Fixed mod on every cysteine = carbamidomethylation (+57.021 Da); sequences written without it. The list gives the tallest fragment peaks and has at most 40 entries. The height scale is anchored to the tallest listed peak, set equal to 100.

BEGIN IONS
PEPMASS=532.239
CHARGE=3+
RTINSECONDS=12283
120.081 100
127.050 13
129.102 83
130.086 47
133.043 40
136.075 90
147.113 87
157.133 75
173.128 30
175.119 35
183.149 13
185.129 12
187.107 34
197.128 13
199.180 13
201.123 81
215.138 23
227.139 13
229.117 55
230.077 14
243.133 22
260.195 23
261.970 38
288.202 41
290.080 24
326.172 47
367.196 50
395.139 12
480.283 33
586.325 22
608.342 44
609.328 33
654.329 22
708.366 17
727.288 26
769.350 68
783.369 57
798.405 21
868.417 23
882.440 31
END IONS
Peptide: GDNDPLDVCEIGYK
Certainty: high
PTMs: only the fixed ones
Chemical formula: C67H103N17O26S
Calculated monoisotopic mass: 1593.6981 Da
Explained intensity: 41%
Bond coverage: 6 of 13
Stretches of unproven order: G1-D7, G12-Y13
Ion assignments: 136.075 imm. Y, 147.113 y1, 129.102 y1-H2O, 769.350 y6, 367.196 y3, 326.172 internal-DPL, 130.086 y1-NH3, 133.043 imm. C(cam), 480.283 y4, 609.328 y5, 727.288 b7, 868.417 y7

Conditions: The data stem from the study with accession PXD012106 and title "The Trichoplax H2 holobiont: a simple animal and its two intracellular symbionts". Biological source: Trichoplax sp. H2. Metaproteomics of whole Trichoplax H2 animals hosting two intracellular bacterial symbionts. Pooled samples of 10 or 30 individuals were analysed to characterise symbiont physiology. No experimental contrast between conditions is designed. Experimental condition: material: whole animals. Proteolytic enzyme: trypsin. Peptides were fragmented with HCD and the spectra were recorded on Q Exactive.